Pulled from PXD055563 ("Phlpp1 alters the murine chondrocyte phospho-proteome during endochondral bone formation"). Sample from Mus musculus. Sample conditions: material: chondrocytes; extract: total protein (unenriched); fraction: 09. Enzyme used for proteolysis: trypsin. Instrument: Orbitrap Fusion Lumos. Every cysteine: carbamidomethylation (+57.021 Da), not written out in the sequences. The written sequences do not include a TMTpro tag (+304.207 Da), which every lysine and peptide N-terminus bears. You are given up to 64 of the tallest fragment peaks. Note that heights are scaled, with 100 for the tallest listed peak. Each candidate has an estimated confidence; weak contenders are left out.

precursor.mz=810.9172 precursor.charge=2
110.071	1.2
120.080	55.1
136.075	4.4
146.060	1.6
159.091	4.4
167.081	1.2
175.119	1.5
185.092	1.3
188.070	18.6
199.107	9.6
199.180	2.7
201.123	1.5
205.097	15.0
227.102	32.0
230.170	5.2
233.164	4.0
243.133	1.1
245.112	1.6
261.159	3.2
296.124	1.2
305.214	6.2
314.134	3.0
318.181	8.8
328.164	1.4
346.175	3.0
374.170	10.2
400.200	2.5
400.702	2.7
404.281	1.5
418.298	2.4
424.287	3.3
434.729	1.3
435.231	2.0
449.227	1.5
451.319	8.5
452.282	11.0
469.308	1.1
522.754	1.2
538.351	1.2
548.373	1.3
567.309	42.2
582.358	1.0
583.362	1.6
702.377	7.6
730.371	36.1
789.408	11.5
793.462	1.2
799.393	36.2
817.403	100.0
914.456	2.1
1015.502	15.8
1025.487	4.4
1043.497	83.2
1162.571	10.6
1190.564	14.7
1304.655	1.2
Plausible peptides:
1. FDYSPEFLLW (99%)
PTMs: only the fixed ones; Chemical formula: C75[13C]7H110N12[15N]2O20; Calculated mass: 1619.8196 Da; Share of listed intensity explained: 88%; Observed mass: 1619.820 Da
Annotated peaks:
110.071	1.2 <n/a>
120.080	55.1 <imm. F>
136.075	4.4 <imm. Y>
146.060	1.6 <n/a>
159.091	4.4 <imm. W>
167.081	1.2 <int SP-H2O>
175.119	1.5 <n/a>
185.092	1.3 <int SP>
188.070	18.6 <n/a>
199.107	9.6 <int PE-CO>
199.180	2.7 <n/a>
201.123	1.5 <n/a>
205.097	15.0 <y1>
227.102	32.0 <int PE>
230.170	5.2 <n/a>
233.164	4.0 <int FL-CO>
243.133	1.1 <n/a>
245.112	1.6 <n/a>
261.159	3.2 <int FL>
296.124	1.2 <int SPE-H2O>
305.214	6.2 <cleaved tag>
314.134	3.0 <int SPE>
318.181	8.8 <y2>
328.164	1.4 <n/a>
346.175	3.0 <n/a>
374.170	10.2 <int PEF>
400.200	2.5 <n/a>
400.702	2.7 <n/a>
404.281	1.5 <n/a>
418.298	2.4 <n/a>
424.287	3.3 <a1>
434.729	1.3 <n/a>
435.231	2.0 <n/a>
449.227	1.5 <n/a>
451.319	8.5 <n/a>
452.282	11.0 <b1>
469.308	1.1 <n/a>
522.754	1.2 <n/a>
538.351	1.2 <n/a>
548.373	1.3 <n/a>
567.309	42.2 <b2>
582.358	1.0 <n/a>
583.362	1.6 <n/a>
702.377	7.6 <a3>
730.371	36.1 <b3>
789.408	11.5 <a4>
793.462	1.2 <n/a>
799.393	36.2 <b4-H2O>
817.403	100.0 <b4>
914.456	2.1 <b5>
1015.502	15.8 <a6>
1025.487	4.4 <b6-H2O>
1043.497	83.2 <b6>
1162.571	10.6 <a7>
1190.564	14.7 <b7>
1304.655	1.2 <n/a>